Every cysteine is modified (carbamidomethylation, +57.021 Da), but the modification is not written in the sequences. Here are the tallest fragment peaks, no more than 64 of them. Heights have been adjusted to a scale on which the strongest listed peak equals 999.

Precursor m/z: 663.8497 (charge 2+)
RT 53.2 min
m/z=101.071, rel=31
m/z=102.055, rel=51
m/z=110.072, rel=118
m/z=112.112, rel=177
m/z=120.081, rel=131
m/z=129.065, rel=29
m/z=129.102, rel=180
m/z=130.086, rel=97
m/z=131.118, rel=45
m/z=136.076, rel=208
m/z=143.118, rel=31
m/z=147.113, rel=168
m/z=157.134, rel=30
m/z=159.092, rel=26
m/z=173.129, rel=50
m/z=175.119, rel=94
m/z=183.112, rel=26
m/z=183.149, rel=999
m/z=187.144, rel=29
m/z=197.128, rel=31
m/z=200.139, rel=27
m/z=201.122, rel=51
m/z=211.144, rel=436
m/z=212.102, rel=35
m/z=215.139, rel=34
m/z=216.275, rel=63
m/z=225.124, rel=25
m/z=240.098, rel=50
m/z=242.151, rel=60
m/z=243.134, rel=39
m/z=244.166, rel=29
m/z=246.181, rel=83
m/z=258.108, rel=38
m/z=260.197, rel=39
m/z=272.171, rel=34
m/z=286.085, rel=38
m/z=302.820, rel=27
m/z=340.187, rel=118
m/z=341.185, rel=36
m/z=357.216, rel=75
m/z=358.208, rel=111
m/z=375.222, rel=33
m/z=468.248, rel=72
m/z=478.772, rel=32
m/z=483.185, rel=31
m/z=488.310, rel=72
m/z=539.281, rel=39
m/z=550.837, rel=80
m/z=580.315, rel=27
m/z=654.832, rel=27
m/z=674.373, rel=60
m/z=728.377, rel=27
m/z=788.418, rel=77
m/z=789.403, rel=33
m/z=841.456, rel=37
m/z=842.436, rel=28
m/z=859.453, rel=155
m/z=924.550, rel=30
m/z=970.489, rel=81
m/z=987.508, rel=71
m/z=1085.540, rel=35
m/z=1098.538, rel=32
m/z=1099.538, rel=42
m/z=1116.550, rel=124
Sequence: [Delta:H(2)C(2)]-ALEQANGELEVK 80%
Peak annotations: 147.11 (y1), 246.18 (y2), 375.22 (y3), 488.31 (y4), 674.37 (y6), 788.42 (y7), 859.45 (y8), 987.51 (y9), 1116.55 (y10), 211.14 (b2), 340.19 (b3), 468.25 (b4), 539.28 (b5), 129.10 (y1-H2O), 130.09 (y1-NH3), 357.22 (y3-H2O), 841.46 (y8-H2O), 842.44 (y8-NH3), 970.49 (y9-NH3), 1098.54 (y10-H2O), 1099.54 (y10-NH3), 183.15 (a2), 654.83 (precursor-H2O++), 215.14 (int(LE-CO)), 225.12 (int(LE-H2O)), 240.10 (int(EQ-H2O)), 243.13 (int(LE)), 258.11 (int(EQ)), 101.07 (Imm-Q), 102.06 (Imm-E)

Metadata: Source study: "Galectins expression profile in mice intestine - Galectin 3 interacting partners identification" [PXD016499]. Origin (species): Mus musculus. The sample: strain: C57BL/6; material: jejunum enterocytes. Peptides were produced with trypsin as the protease. The technique used to fragment the peptides was HCD.